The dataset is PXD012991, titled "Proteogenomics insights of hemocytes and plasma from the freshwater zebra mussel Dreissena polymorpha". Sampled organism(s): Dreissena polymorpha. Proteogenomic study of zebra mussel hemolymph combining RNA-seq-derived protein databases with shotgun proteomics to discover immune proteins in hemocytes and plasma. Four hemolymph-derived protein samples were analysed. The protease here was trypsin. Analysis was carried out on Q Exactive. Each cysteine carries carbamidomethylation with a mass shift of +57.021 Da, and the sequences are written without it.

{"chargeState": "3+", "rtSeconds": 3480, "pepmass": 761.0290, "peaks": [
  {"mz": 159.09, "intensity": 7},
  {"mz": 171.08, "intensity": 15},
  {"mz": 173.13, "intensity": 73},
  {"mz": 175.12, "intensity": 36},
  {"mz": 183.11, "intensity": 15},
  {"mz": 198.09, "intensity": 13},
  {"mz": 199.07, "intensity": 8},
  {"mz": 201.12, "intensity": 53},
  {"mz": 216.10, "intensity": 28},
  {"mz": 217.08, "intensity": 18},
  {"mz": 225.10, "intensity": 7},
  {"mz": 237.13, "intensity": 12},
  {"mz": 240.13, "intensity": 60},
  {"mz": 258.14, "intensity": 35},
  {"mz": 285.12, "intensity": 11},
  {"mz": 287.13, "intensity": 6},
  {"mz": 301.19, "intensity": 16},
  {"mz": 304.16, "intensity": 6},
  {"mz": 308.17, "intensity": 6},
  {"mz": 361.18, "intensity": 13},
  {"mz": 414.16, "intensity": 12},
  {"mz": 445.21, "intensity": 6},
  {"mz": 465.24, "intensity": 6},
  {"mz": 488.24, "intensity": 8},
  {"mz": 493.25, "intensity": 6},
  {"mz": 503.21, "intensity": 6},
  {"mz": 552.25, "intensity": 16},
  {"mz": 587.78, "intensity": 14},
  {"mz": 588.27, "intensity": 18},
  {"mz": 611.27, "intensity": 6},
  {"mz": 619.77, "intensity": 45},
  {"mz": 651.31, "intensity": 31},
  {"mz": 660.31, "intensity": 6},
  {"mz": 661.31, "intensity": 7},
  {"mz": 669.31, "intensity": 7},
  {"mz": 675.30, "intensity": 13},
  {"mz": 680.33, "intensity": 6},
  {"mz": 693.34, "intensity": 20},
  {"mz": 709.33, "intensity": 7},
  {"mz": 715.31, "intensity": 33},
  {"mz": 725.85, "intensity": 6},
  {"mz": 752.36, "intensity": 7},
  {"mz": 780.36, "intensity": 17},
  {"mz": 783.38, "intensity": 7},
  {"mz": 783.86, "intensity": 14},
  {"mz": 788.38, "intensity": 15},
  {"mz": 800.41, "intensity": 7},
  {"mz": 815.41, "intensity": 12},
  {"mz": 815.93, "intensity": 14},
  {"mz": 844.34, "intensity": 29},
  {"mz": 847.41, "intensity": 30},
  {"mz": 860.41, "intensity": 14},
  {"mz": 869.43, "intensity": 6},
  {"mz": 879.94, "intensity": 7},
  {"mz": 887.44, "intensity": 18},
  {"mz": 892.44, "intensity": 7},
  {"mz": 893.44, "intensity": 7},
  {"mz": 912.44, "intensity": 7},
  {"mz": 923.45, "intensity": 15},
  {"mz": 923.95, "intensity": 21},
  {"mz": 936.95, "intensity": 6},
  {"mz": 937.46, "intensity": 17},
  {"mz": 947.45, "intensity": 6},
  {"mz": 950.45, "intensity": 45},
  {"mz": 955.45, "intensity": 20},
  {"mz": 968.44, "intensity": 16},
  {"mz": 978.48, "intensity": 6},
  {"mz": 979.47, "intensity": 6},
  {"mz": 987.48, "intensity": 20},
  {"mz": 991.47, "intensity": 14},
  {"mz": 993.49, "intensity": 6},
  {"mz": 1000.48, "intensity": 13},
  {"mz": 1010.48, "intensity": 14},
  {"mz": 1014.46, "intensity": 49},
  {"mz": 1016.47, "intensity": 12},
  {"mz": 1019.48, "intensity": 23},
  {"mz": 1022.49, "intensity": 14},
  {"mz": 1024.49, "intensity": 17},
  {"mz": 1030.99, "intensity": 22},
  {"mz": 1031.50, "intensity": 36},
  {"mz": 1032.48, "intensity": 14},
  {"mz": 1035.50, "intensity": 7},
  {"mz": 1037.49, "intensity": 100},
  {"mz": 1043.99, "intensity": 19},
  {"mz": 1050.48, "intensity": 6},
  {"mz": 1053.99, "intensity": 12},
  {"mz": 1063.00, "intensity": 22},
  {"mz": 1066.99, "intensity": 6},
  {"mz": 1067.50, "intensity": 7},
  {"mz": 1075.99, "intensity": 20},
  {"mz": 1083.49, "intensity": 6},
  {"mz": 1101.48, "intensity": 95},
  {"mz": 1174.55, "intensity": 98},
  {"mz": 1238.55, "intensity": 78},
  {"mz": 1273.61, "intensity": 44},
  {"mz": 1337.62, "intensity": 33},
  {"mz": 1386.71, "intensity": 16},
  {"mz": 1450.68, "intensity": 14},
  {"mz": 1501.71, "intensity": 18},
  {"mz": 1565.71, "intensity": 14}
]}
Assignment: ISGASEK[+43.0058]DIVHSGLEYTM[+15.9949]ER (prob. 65%) or [+43.0058]-ISGASEKDIVHSGLEYTM[+15.9949]ER (prob. 15%) or none of these (prob. 20%)
Localization is not certain.
Annotated peaks (first sequence):
173.13: a_2
175.12: y_1
183.11: b_2-H2O
198.09: int. SGA-H2O
199.07: int. SE-H2O
201.12: b_2
216.10: int. SGA
217.08: int. SE
225.10: int. HS
237.13: int. VH
240.13: b_3-H2O
258.14: b_3
287.13: y_2-NH3
304.16: y_2
414.16: y_6-NH3 2+
465.24: int. DIVH
488.24: y_4-CH4SO
503.21: int. SEK[+43.0058]D
552.25: y_4
587.78: y_10-CH4SO 2+
611.27: y_10-NH3 2+
619.77: y_10 2+
651.31: y_5-CH4SO
660.31: y_11-H2O 2+
669.31: y_11 2+
715.31: y_5
725.85: y_12 2+
783.38: y_13 2+
844.34: y_6
860.41: y_14-NH3 2+
893.44: y_7-CH4SO
950.45: y_8-CH4SO
968.44: y_16-NH3 2+
1014.46: y_8
1032.48: y_18-NH3 2+
1037.49: y_9-CH4SO
1053.99: b_19 2+
1075.99: y_19-NH3 2+
1083.49: y_9-H2O
1101.48: y_9
1174.55: y_10-CH4SO
1238.55: y_10
1337.62: y_11
1386.71: y_12-CH4SO
1450.68: y_12
1565.71: y_13